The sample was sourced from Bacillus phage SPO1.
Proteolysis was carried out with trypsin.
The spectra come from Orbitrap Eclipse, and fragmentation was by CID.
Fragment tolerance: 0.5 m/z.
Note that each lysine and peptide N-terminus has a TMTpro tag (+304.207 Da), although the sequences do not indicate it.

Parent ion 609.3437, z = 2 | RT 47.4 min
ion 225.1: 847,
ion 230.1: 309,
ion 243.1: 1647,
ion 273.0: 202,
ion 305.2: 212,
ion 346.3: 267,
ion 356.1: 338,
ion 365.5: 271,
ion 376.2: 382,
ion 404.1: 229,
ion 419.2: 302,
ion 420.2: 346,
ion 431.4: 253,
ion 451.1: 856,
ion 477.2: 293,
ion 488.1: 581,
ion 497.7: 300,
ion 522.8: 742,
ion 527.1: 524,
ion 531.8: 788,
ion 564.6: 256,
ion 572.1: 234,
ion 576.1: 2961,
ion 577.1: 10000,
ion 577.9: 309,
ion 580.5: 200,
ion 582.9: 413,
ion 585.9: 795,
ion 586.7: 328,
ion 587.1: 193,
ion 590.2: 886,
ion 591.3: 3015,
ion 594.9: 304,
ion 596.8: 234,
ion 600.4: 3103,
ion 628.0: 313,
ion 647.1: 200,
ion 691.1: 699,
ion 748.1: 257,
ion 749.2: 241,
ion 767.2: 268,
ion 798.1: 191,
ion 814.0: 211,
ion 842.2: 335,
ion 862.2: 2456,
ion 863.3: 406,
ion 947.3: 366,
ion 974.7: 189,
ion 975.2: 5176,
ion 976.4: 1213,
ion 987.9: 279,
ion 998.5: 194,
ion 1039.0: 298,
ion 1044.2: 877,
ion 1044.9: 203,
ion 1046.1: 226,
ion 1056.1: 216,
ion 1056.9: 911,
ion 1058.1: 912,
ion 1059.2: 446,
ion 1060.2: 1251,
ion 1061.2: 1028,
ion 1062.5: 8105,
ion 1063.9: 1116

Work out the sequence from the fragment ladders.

Neutral mass 1216.673 Da (precursor m/z 609.3437, 2+).

y series, read from the C-terminus, starting from water plus a proton (19.018):
y2 243.1: +224.1 = a gap that may be H + S (this step gives no order)
y3 356.1: +113.0 = L/I
y5 527.1: +171.0 = a gap that may be G + N (this step gives no order)
y? 842.2: +315.1 = a gap that may be E + W (this step gives no order)
From the final y ion to the whole peptide (MH+): 375.5 = A with the terminal +304.21

b ladder from the N-terminus, baseline proton = 1.007:
b1 376.2: +375.2 = A with the terminal +304.21
b2 477.2: +101.0 = T
b3 590.2: +113.0 = L/I
b5 748.1: +157.9 = a gap that may be A + S, or G + T (this step gives no order)
b6 862.2: +114.1 = N
b7 975.2: +113.0 = L/I
b8 1062.5: +87.3 = S
Remaining mass between the last b ion and MH+ - H2O: 137.2 = H

Given the precursor mass, the b ion at 590.2 and the y ion at 527.1 break bonds that are 101.4 apart: T
Given the precursor mass, the b ion at 748.1 and the y ion at 527.1 break bonds that are 56.5 apart: G

Sequence matched: ATITGNISH (theoretical mass 1216.674 Da). Note that the steps do not separate L from I.

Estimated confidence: near certain, 99%
Ions assigned:
* 225.1 = y2-H2O
* 243.1 = y2
* 356.1 = y3
* 376.2 = b1
* 477.2 = b2
* 527.1 = y5
* 572.1 = b3-H2O
* 590.2 = b3
* 600.4 = p-H2O^2
* 748.1 = b5
* 842.2 = y8
* 862.2 = b6
* 863.3 = b6 13C
* 975.2 = b7
* 976.4 = b7 13C
* 1044.2 = b8-H2O
* 1062.5 = b8